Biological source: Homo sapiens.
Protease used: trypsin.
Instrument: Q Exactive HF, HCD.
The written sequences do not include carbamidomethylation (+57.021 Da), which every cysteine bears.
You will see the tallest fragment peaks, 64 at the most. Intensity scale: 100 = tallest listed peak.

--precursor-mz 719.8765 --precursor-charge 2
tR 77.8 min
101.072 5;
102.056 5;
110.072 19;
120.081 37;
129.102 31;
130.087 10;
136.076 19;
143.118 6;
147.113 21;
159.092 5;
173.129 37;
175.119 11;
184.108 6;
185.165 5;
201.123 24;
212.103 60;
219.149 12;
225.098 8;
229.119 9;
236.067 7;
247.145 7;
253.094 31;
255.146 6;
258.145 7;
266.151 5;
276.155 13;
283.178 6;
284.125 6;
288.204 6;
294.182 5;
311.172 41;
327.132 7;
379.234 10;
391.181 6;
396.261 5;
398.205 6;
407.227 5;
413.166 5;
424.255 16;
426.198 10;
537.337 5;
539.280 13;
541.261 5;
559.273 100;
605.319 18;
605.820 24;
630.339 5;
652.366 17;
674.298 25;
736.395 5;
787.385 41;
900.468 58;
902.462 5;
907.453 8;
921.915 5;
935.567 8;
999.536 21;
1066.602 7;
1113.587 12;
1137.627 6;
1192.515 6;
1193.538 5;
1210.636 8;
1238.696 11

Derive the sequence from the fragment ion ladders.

Precursor m/z 719.8765, charge 2+, neutral mass 1437.738 Da.

The y-ion series, read from the C-terminus, with a start of 19.018 (water plus a proton):
y1 147.113: +128.095 = K
y2 276.155: +129.042 = E
y3 391.181: +115.026 = D
y5 559.273: +168.092 = tentatively A + P, order unknown
y6 674.298: +115.025 = D
y7 787.385: +113.087 = L/I
y8 900.468: +113.083 = L/I
y9 999.536: +99.068 = V
y10 1113.587: +114.051 = N
y11 1210.636: +97.049 = P
MH+ exceeds the last y ion by 228.11, corresponding to tentatively D + L/I, or E + V, or M + P, order unknown

Here is the b series, read from the N-terminus and starting from a proton (1.007):
b2 229.119: +228.112 = tentatively D + L/I, or E + V, or M + P, order unknown
b ion 539.280: +310.161 = unidentified residues
b ion 652.366: +113.086 = L/I

Putting the steps together: {228.112}PNVLLD{168.092}DEK. This is not a full sequence. L stands for leucine or isoleucine, which have the same mass.

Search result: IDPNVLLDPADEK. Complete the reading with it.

The gap of 228.112 is ID, calculated 228.111.
The gap of 168.092 is PA, calculated 168.090.
The whole peptide comes to 1437.735 Da, against 1437.738 measured.

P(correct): 99%
Fragment assignments: 102.056 -> imm(E), 129.102 -> y1-H2O, 130.087 -> y1-NH3, 147.113 -> y1, 184.108 -> internal-PN-CO, 201.123 -> a2, 212.103 -> internal-PN, 229.119 -> b2, 258.145 -> y2-H2O, 276.155 -> y2, 284.125 -> internal-DPA, 311.172 -> internal-PNV, 327.132 -> internal-DPN, 391.181 -> y3, 413.166 -> internal-PADE, 424.255 -> internal-PNVL, 426.198 -> internal-DPNV, 537.337 -> internal-PNVLL, 539.280 -> b5, 541.261 -> y5-H2O, 559.273 -> y5, 605.820 -> y11++, 652.366 -> b6, 674.298 -> y6, 787.385 -> y7, 900.468 -> y8, 999.536 -> y9, 1113.587 -> y10, 1210.636 -> y11